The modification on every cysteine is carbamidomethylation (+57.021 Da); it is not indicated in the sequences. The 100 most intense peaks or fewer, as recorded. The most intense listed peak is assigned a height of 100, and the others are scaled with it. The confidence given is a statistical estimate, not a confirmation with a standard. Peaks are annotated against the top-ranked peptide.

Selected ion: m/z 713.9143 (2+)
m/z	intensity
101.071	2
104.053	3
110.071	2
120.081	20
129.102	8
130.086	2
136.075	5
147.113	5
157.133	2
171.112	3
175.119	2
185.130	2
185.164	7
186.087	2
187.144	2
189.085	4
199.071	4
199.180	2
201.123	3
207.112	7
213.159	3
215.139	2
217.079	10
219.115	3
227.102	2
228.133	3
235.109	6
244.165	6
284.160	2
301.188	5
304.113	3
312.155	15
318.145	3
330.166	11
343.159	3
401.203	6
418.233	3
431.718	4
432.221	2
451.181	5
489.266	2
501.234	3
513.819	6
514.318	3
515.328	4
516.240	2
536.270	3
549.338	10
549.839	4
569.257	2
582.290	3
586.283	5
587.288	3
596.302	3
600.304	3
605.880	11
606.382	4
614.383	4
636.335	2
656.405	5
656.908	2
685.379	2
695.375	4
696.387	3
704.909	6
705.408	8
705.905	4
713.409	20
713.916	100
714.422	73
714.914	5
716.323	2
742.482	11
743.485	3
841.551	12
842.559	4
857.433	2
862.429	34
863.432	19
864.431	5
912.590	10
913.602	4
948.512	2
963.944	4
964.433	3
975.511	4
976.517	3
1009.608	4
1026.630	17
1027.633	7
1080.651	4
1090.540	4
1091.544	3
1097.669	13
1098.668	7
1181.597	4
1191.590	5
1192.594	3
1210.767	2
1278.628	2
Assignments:
- 713.916: p++
- 714.422: p++ isotope
- 1026.630: y10
- 312.155: b3-H2O
- 1097.669: y11
- 841.551: y8
- 742.482: y7
- 605.880: y12++
- 330.166: b3
- 912.590: y9
- 217.079: b2
- 549.338: y11++
- 705.408: p-NH3++
- 129.102: y1-H2O
- 1027.633: y10 isotope
- 1098.668: y11 isotope
- 401.203: b4
- 704.909: p-H2O++
- 244.165: y2
- 513.819: y10++
- 586.283: b6
- 301.188: y3
- 656.405: y13++
- 147.113: y1
- 189.085: a2
- 549.839: y11++ isotope
- 606.382: y12++ isotope
- 614.383: y6
- 1080.651: y11-NH3
- 842.559: y8 isotope
- 705.905: p-NH3++ isotope
- 1009.608: y10-NH3
- 913.602: y9 isotope
- 199.071: b2-H2O
- 743.485: y7 isotope
- 201.123: internal VT
- 171.112: internal AV
- 587.288: b6 isotope
- 514.318: y10++ isotope
- 157.133: internal LA-CO
- 187.144: internal TL-CO
- 569.257: b6-NH3
- 130.086: y1-NH3
- 656.908: y13++ isotope
- 186.087: internal AN
- 284.160: y3-NH3
- 215.139: internal TL
- 185.130: internal LA
First choice: DTLANAVKVTLGPK
ID confidence: firm, 99%
Lower-ranked matches: -
Mods: none; Calculated mass: 1425.8191 Da; Precursor error: -3.6 ppm; Backbone bonds with an ion: 11 of 13; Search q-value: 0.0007; Organism: Bacteroides intestinalis; Termini: one end was not made by the enzyme; Order taken from the database: V9-L11

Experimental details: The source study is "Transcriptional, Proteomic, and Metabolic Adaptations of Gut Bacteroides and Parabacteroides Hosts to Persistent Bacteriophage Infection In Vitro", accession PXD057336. Digestion was done with trypsin. Run on Orbitrap Exploris 480, fragmented with HCD.